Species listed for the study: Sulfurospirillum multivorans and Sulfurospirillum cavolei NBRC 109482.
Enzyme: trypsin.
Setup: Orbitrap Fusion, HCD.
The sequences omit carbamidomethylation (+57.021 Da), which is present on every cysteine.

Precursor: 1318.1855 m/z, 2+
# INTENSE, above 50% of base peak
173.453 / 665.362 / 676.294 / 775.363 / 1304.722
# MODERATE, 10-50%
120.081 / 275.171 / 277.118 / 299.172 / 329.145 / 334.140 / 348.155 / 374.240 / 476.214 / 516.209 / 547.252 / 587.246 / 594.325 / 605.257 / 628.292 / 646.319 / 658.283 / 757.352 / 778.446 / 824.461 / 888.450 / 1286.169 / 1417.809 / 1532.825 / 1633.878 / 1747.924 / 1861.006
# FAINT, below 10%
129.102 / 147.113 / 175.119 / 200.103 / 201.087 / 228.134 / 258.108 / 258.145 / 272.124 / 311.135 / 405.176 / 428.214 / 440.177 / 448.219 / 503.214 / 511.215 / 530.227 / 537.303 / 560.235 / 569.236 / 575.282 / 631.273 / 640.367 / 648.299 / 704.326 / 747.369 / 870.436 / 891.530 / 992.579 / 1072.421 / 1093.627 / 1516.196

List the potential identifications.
{"EAFEGAAVINTDLPNTTLIAGYVQK": "99%"}

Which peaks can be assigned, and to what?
{"y12": 1304.722, "b7": 676.294, "y6": 665.362, "b8": 775.363, "y5": 594.325, "b7-H2O": 658.283, "b6-H2O": 587.246, "y7": 778.446, "y16": 1747.924, "y13": 1417.809, "b6": 605.257, "b8-H2O": 757.352, "b9": 888.450, "y17": 1861.006, "int(EGAA)": 329.145, "y3": 374.240, "b5-H2O": 516.209, "y2": 275.171, "imm F": 120.081, "int(FE)": 277.118, "int(GAAV)": 299.172, "y14": 1532.825, "int(FEG)": 334.140, "y15": 1633.878, "b3": 348.155, "y1": 147.113, "y4": 537.303, "y2-NH3": 258.145, "a8": 747.369, "b2": 201.087, "y8": 891.530, "y1-H2O": 129.102, "a7": 648.299, "int(IN)": 228.134, "y9": 992.579, "int(AFEG)": 405.176, "int(PNTTLI)": 640.367, "int(GYVQ)": 448.219, "y10": 1093.627, "int(EGA)": 258.108, "b9-H2O": 870.436, "int(GAA)": 200.103}

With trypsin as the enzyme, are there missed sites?
Zero missed sites.